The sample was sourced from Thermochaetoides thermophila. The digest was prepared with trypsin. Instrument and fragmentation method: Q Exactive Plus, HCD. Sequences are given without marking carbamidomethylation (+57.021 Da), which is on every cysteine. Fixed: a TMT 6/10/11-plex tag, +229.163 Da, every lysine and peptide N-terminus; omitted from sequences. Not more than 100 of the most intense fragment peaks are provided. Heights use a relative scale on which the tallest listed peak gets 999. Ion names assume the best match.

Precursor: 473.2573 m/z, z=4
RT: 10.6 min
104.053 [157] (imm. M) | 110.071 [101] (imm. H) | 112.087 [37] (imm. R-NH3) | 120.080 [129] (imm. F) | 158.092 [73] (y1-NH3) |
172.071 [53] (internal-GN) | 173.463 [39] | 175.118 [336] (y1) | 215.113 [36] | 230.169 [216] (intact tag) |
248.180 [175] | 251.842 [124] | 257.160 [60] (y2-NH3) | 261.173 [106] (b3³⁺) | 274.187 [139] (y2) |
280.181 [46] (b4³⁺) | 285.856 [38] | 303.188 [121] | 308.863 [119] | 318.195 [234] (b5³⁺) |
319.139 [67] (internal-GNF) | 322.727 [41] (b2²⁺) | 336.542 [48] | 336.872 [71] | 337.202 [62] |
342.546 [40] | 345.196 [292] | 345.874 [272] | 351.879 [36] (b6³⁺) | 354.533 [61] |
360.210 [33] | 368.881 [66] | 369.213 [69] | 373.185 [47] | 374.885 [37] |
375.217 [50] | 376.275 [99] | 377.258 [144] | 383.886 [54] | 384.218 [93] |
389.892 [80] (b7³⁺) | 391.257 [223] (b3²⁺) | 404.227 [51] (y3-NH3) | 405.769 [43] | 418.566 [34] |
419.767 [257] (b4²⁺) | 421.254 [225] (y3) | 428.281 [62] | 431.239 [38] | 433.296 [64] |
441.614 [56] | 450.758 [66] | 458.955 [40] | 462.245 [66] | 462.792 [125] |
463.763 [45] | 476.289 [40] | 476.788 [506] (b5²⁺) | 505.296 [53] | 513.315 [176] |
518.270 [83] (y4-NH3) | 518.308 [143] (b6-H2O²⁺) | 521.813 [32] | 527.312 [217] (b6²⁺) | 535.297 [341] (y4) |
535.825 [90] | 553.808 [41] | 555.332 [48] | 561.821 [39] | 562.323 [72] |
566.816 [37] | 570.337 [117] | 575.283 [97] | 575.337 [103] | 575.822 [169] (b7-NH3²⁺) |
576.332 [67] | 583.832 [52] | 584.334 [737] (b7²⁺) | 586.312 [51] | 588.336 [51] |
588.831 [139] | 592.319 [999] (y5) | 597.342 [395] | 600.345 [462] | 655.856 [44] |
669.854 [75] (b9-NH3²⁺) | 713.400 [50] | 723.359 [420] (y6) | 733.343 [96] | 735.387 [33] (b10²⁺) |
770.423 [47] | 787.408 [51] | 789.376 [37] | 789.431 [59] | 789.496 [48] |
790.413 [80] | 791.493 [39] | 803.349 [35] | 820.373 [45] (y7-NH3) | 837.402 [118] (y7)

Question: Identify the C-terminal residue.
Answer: Arginine [R].

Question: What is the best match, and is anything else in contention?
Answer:
1. KGHGNTNMGNFVR (0.99)